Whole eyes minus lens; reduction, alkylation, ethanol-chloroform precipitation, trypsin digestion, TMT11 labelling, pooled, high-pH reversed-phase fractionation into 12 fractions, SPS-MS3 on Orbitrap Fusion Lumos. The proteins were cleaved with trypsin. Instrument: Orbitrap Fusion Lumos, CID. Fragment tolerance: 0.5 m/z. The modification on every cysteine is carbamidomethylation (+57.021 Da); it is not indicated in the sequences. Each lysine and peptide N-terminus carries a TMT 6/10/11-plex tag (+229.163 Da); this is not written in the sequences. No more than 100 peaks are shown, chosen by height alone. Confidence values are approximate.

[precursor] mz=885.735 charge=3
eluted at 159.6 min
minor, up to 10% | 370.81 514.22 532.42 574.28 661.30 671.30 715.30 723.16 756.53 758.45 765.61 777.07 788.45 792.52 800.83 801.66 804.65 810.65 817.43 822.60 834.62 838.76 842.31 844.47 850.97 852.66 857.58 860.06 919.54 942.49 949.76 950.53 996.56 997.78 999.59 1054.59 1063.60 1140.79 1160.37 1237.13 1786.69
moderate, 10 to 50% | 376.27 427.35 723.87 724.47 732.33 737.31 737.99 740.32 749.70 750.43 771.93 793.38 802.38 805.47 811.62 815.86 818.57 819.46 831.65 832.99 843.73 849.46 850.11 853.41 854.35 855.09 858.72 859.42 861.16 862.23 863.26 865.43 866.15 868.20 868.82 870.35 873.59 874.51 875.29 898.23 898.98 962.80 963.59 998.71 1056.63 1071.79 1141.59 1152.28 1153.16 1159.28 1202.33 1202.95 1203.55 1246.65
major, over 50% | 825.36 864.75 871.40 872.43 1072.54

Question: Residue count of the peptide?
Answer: 21 amino acid residues.

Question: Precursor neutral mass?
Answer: Neutral mass = 3 × (m/z − 1.00728) = 2654.183 Da.

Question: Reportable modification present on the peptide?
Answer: Yes, the peptide is modified: oxidation on M17.

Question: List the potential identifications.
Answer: DDNPSLPPFERPEAEAM[Oxidation]CTSF, almost certain, 99%

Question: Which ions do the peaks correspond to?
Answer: 514.22 y4 | 661.30 y5 | 732.33 y6 | 861.16 y7 | 844.47 y14²⁺ | 949.76 y16²⁺ | 574.28 b3 | 758.45 b5 | 871.40 b6 | 749.70 b11²⁺ | 898.23 b14²⁺ | 962.80 b15²⁺ | 1071.79 b17²⁺ | 1202.33 b19²⁺ | 950.53 b7-H2O | 740.32 b5-H2O or b11-H2O²⁺ | 853.41 b6-H2O or b13-H2O²⁺ | 872.43 b6 M+1

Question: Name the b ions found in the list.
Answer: b3, b5, b6, b11, b14, b15, b17 and b19.